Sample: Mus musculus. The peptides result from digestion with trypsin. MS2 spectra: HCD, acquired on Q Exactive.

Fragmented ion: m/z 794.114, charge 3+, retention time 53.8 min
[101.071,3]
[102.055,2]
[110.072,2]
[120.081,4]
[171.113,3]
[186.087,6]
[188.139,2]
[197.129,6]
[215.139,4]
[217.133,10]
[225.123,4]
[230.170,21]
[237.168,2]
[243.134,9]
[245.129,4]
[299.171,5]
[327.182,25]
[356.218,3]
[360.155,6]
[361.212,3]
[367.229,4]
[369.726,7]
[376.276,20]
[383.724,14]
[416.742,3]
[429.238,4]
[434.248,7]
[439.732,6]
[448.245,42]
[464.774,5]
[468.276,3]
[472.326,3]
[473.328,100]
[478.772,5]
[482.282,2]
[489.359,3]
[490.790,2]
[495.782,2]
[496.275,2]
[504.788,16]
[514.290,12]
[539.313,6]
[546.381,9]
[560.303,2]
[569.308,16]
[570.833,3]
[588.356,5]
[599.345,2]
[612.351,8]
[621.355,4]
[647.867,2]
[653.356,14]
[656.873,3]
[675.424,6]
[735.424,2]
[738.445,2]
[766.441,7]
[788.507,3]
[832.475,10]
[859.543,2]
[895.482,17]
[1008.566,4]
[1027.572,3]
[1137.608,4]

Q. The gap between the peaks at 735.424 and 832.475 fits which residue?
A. The match is proline (P): gap 97.051, residue mass 97.053.

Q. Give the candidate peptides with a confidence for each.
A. (+229.16)-HTANLELELGQLPFDPK(+229.16) (confidence 99%)

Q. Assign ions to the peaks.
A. 101.071 -> immonium Q | 102.055 -> immonium E | 110.072 -> immonium H | 120.081 -> immonium F | 171.113 -> int. LG | 186.087 -> int. AN | 215.139 -> int. LE-28 | 217.133 -> int. PF-28 | 225.123 -> int. LE-18 | 230.170 -> tag ion | 237.168 -> y2(2+) | 243.134 -> int. LE | 245.129 -> int. PF | 299.171 -> int. ANL | 327.182 -> b4(2+) | 356.218 -> int. LEL | 360.155 -> int. PFD | 367.229 -> b1 | 376.276 -> y1 | 383.724 -> b5(2+) | 416.742 -> y5(2+) | 439.732 -> b6-17(2+) | 448.245 -> b6(2+) | 464.774 -> y6-17(2+) | 468.276 -> b2 | 473.328 -> y2 | 495.782 -> b7-18(2+) | 496.275 -> b7-17(2+) | 504.788 -> b7(2+) | 539.313 -> b3 | 560.303 -> b8-18(2+) | 569.308 -> b8(2+) | 588.356 -> y3 | 653.356 -> b4 | 735.424 -> y4 | 738.445 -> a5 | 766.441 -> b5 | 832.475 -> y5 | 895.482 -> b6 | 1008.566 -> b7 | 1137.608 -> b8

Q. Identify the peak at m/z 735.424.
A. The ion at m/z 735.424 is y4, corresponding to the last 4 residues (FDPK), charge 1+.